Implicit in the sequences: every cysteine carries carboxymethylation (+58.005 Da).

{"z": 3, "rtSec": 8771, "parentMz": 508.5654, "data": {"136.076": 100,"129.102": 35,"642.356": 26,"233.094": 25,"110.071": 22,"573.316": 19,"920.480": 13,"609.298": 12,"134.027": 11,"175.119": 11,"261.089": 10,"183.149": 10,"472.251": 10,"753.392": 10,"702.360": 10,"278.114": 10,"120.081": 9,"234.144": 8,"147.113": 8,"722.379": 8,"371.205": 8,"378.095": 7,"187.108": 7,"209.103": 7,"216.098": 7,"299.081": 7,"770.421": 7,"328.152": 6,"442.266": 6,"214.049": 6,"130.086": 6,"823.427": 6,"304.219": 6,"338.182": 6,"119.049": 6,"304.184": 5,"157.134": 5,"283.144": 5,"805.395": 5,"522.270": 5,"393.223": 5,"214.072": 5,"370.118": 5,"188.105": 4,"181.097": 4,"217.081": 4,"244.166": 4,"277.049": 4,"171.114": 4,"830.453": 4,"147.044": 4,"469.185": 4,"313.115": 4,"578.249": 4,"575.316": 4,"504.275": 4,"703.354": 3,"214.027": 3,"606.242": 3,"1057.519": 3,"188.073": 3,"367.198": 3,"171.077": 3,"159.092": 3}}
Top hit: YNTDCVQGLTHSK [firm, 99%]
Formula: C63H98N18O24S | Monoisotopic mass: 1522.6722 Da | Error: +1.4 ppm | Intensity explained: 46% | Backbone bonds with an ion: 7 of 12 | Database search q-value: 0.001 | Precursor neutral mass: 1522.674 Da | Order not shown by the fragments: Y1-N2, T3-V6, G8-L9
Identified fragments: 136.076: immonium Y; 129.102: y1-H2O+; 642.356: y6+; 110.071: immonium H; 261.089: b2-NH3+; 472.251: y4+; 753.392: y7-NH3+; 278.114: b2+; 234.144: y2+; 147.113: y1+; 371.205: y3+; 378.095: int(TDC); 770.421: y7+; 130.086: y1-NH3+
Apparently also in the isolation window: VCHAHPTLSEAFR (3+, m/z 509.25): 175.119: y1+; 393.223: y3+; 469.185: b4+; 522.270: y4+; 606.242: b5+; 609.298: y5+; 722.379: y6+; 823.427: y7+; 920.480: y8+

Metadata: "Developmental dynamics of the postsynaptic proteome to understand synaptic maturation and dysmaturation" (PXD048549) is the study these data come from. Species listed for the study: Callithrix jacchus and Mus musculus. Sample conditions: health: normal; time: adult; extract: postsynaptic density fraction. Digestion was done with trypsin. The fragmentation method was HCD, and the measurements were made on Q Exactive HF-X.